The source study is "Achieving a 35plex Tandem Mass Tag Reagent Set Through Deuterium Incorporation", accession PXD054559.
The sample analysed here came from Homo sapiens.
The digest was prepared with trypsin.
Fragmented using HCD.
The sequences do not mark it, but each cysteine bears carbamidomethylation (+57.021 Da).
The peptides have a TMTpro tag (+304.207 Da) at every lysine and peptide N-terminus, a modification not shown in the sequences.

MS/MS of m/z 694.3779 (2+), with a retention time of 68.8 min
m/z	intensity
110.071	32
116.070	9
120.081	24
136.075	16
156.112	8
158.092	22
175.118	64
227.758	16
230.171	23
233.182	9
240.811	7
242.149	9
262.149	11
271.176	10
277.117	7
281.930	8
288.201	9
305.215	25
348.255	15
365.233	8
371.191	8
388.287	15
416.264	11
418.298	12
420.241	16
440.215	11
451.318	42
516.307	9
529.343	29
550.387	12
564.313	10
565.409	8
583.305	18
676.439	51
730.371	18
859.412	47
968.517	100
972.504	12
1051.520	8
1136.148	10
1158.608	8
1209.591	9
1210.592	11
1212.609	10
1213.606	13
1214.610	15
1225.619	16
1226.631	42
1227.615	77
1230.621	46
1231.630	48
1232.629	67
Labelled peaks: {"Imm-F": 120.081, "Imm-Y": 136.075, "y1-NH3": 158.092, "y1": 175.118, "y2-NH3": 271.176, "y2": 288.201, "tag ion": 305.215, "int. EIQ": 371.191, "y3": 416.264, "b1": 420.241, "y4": 529.343, "b2": 583.305, "b3": 730.371, "b4": 859.412, "y7": 968.517, "b5": 972.504}
Call: DYFEIQIR
ID confidence: 99%
PTMs: only the fixed ones | Calculated monoisotopic mass: 1386.7468 Da | Share of listed intensity explained: 38% | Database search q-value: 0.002 | Species: Homo sapiens | Precursor neutral mass: 1386.741 Da | Order taken from the database: none